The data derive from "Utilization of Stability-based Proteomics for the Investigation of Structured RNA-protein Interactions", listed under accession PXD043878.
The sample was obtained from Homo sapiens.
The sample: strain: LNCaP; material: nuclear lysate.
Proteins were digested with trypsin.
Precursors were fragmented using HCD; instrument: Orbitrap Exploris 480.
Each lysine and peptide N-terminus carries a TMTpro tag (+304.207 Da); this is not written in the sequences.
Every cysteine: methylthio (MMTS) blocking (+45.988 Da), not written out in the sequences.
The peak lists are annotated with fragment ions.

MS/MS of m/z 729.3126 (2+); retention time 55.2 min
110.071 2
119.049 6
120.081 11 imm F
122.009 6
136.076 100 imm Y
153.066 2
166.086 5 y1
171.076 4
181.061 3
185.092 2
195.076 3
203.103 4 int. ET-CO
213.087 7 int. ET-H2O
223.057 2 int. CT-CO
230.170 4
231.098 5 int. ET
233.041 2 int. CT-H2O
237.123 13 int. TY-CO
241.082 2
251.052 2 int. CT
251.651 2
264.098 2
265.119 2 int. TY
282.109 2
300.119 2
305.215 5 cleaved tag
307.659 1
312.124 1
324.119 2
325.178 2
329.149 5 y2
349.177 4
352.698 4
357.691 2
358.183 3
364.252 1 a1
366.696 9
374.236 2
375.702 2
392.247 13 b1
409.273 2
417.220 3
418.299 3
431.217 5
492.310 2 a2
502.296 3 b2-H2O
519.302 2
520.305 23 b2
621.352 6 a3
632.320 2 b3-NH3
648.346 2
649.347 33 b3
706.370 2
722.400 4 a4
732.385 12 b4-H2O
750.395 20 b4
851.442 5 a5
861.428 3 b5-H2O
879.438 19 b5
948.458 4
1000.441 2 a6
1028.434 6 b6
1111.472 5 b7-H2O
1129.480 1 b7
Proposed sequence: SQETECTYF
Conf.: 99%
PTMs: only the fixed ones; Molecular formula: C56[13C]7H93N11[15N]2O22S2; Calculated monoisotopic mass: 1456.6175 Da; Error: -4.7 ppm; Intensity explained: 77%; Source protein: Malate dehydrogenase, mitochondrial (MDH2, P40926); Protein's organism: Homo sapiens; Specificity: one end was not made by the enzyme; Residues the ladder does not order: none